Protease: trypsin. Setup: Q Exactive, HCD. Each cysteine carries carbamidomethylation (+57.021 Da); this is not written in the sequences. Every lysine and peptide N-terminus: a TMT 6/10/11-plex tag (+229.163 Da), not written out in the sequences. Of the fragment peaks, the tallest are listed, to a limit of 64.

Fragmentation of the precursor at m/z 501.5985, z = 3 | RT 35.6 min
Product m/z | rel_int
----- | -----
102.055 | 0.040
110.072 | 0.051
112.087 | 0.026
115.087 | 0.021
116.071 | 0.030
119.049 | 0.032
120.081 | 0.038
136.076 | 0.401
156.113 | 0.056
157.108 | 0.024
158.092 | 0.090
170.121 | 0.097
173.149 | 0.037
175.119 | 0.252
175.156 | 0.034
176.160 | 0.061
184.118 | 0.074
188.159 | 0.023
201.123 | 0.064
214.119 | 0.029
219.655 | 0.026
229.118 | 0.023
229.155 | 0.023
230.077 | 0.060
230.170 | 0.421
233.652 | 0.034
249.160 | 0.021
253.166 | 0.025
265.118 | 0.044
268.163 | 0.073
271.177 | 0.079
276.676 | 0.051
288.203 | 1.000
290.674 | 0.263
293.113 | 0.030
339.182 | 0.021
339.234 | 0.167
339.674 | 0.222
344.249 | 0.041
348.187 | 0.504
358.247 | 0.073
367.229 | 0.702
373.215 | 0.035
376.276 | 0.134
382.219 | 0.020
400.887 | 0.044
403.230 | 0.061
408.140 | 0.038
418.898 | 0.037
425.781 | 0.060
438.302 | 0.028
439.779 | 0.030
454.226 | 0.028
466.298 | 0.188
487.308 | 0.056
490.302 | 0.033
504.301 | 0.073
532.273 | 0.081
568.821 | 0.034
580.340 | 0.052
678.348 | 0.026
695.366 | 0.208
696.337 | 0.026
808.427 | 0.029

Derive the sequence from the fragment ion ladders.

The precursor m/z of 501.5985 at charge 3+ translates to a neutral mass of 1501.774 Da.

y series, reading in from the C-terminus, initial value water plus a proton (19.018):
y1 175.119: +156.101 = R
y2 288.203: +113.084 = L/I
y3 403.230: +115.027 = D
y4 532.273: +129.043 = E
y6 808.427: +276.154 = a mass that would fit L/I + Y
Gap from the last y ion to MH+: 694.35 = residues left unassigned

The b series is read from the N-terminus and starts from a proton (1.007):
b1 367.229: +366.222 = H with the terminal +229.16
b2 466.298: +99.069 = V
b3 580.340: +114.042 = N
b4 695.366: +115.026 = D

Result: HVND<276.154>EDLR, incomplete where a mass is shown. Leu and Ile weigh the same, so both are written L.

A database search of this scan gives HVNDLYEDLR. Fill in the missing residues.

LY accounts for the 276.154 gap (calc. 276.147).
The whole peptide comes to 1501.773 Da, against 1501.774 measured.

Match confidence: almost certain, 99%
Assigned peaks:
m/z 102.055: immonium E
m/z 110.072: immonium H
m/z 112.087: immonium R-NH3
m/z 136.076: immonium Y
m/z 157.108: y1-H2O
m/z 158.092: y1-NH3
m/z 175.119: y1
m/z 184.118: b1(2+)
m/z 201.123: int. DL-CO
m/z 214.119: int. VN
m/z 229.118: int. DL
m/z 230.077: int. ND
m/z 230.170: intact tag
m/z 233.652: b2(2+)
m/z 265.118: int. YE-CO
m/z 271.177: y2-NH3
m/z 288.203: y2
m/z 290.674: b3(2+)
m/z 293.113: int. YE
m/z 339.182: b4-H2O(2+)
m/z 339.234: a1
m/z 339.674: b4-NH3(2+)
m/z 348.187: b4(2+)
m/z 367.229: b1
m/z 403.230: y3
m/z 408.140: int. YED
m/z 438.302: a2
m/z 466.298: b2
m/z 532.273: y4
m/z 580.340: b3
m/z 695.366: b4
m/z 808.427: y6